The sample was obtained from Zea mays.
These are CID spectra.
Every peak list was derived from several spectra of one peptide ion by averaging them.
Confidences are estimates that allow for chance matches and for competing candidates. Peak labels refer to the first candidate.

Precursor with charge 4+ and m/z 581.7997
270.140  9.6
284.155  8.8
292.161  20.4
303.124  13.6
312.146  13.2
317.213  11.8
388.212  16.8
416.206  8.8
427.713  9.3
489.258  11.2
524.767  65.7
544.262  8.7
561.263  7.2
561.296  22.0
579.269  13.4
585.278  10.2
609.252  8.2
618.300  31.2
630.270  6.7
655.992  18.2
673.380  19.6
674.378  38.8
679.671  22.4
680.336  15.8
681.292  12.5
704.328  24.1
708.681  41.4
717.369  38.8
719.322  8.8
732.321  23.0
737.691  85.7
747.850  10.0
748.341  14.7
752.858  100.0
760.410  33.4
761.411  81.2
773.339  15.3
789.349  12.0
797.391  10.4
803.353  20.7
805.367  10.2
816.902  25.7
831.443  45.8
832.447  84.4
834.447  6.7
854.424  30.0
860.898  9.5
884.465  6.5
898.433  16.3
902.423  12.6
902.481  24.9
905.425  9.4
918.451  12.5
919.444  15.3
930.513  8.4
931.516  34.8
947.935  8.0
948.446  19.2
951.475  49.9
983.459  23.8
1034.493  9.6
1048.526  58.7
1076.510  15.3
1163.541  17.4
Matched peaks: y3 +AVK (317.21), y5 +GD (489.26), y6 +E (618.30), y7 +V (717.37), y8 +H (854.42), y8^2 (427.71), y9 +P (951.48), y10 +P (1048.53), y10^2 (524.77), y13^2 +TEE (704.33), y14^2 +P (752.86), y15^2 +K (816.90), y16^2 +Y (898.43), y18^3 +GI (655.99), y19^3 +A (679.67), y20^3 +S (708.68), y21^3 +S (737.69), b5 (416.21), b17^2 (918.45), b3-H2O (270.14), a5 (388.21), internal YK (292.16), internal SSAG (303.12)
Matches:
* ISSAGIYKPTEEPPHVEGDAVK	secure
PTMs: none
Chemical formula: C103H162N26O35
Explained intensity: 48%
Bonds covered: 16 of 21
Residues whose order the peaks leave open: T10-E12, G18-D19, A20-K22